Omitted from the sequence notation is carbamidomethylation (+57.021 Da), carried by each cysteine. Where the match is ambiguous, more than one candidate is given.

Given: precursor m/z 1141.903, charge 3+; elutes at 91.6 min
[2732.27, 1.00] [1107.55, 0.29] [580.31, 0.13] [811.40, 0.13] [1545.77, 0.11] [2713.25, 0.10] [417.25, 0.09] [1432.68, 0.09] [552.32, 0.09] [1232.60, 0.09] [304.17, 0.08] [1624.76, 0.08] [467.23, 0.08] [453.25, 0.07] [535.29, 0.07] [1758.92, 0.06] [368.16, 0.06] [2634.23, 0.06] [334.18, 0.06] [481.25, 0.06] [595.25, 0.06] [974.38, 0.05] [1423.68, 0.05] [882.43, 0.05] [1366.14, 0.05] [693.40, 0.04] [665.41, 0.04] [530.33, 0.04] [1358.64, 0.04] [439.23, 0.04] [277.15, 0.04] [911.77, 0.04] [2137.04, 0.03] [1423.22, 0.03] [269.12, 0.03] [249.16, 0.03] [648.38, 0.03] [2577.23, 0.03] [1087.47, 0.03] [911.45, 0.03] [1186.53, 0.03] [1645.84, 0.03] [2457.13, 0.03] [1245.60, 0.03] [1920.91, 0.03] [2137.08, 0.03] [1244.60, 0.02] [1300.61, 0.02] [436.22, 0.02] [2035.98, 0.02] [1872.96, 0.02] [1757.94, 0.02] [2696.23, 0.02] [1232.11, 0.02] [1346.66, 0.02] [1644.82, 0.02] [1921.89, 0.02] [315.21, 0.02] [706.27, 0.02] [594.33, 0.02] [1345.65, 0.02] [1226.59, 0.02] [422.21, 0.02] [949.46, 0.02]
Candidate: LYGFVIPGNPNDTYDLVLSTHPQAPFYEQK 99%
Modifications: none | Monoisotopic mass: 3422.6823 Da | Explained intensity: 48% | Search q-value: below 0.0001 | Source protein: Suppressor of anucleate metulae protein B (SMACR_06115, A0A8S9A2U7) | Position in protein: 253-282 | Measured neutral mass: 3422.687 Da | Order not fixed by the main ion series: L1-Y2, N9-D12, T13-Y14, P22-Q23, P25-K30
Peaks accounted for: 1107.55 -> y9; 580.31 -> b5; 811.40 -> y6; 1545.77 -> y13; 417.25 -> internal GFVI; 1432.68 -> y12; 552.32 -> a5; 304.17 -> internal GFV; 467.23 -> internal YGFV; 453.25 -> a4; 368.16 -> internal YGF; 2634.23 -> y23; 334.18 -> b3; 481.25 -> b4; 595.25 -> internal PGNPND; 882.43 -> y7; 1366.14 -> y24²⁺; 693.40 -> b6; 665.41 -> a6; 277.15 -> b2; 269.12 -> internal PGN; 249.16 -> a2; 2577.23 -> y22; 2137.08 -> y18; 1244.60 -> y10; 1872.96 -> y16; 1757.94 -> y15; 1346.66 -> b25-H2O²⁺; 1644.82 -> y14; 706.27 -> internal PNDTYD; 1345.65 -> y11; 1226.59 -> y10-H2O

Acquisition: The sample was taken from Sordaria macrospora. Conditions of this sample: strain: R19027 (wild type); genotype: wild type; genome: PRJNA391581; material: mycelium; time: 7 days; medium: BMM liquid medium; method: trypsin digestion, pH 8. Digest: trypsin.